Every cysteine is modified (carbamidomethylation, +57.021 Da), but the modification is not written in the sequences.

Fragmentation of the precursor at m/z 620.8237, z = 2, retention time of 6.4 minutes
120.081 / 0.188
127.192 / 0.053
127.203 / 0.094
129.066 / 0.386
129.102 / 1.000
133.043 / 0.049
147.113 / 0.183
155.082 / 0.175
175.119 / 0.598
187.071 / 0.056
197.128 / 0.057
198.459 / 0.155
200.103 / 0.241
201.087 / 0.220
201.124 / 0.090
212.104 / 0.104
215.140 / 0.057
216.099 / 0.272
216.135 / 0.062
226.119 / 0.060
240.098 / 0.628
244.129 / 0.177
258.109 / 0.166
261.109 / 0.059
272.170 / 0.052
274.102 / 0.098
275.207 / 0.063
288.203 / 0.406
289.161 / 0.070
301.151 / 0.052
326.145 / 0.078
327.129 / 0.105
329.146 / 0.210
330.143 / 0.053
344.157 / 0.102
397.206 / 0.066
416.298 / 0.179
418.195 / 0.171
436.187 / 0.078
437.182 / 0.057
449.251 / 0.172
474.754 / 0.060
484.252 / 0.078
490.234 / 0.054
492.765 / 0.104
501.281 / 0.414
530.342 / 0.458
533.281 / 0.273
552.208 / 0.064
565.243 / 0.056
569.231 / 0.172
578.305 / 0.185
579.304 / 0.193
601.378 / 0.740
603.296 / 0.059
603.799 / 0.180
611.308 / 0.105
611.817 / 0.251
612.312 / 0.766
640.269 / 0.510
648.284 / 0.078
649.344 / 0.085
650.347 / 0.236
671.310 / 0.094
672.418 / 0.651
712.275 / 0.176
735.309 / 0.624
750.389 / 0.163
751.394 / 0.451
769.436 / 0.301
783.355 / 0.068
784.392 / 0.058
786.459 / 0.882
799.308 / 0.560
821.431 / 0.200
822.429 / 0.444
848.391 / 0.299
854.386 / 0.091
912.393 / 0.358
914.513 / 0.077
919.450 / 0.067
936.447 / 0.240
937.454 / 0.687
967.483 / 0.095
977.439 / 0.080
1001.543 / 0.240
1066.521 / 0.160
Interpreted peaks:
y1+ +R: 175.119
y2+ +L: 288.203
y3+ +K: 416.298
y4+ +N: 530.342
y5+ +A: 601.378
y6+ +A: 672.418
y7+ +N: 786.459
y8+ +Q: 914.513
y9+ +S: 1001.543
y9++: 501.281
b2+ +(pyro)-QQ: 240.098
b3+ +S: 327.129
b5+ +QN: 569.231
b6+ +A: 640.269
b10+: 1066.521
y7-NH3+: 769.436
y8-NH3++: 449.251
y9-NH3++: 492.765
b4-H2O+: 437.182
b5-NH3+: 552.208
a2+: 212.104
precursor-H2O++: 611.817
precursor-NH3++: 612.312
int. QS: 216.099
int. QSQ-H2O: 326.145
int. SQN: 330.143
int. QSQ: 344.157
ID: (pyro)-QQSQNAANKLR (confidence 99%)
Modified residues: cyclisation to pyroglutamate on the N-terminus
Formula: C50H85N19O18
Monoisotopic mass: 1239.6320 Da
Error: +0.7 ppm
Intensity explained: 44%
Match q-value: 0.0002
Order taken from the database: Q1-Q2

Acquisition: The protease used was trypsin. For these spectra the fragmentation method was HCD.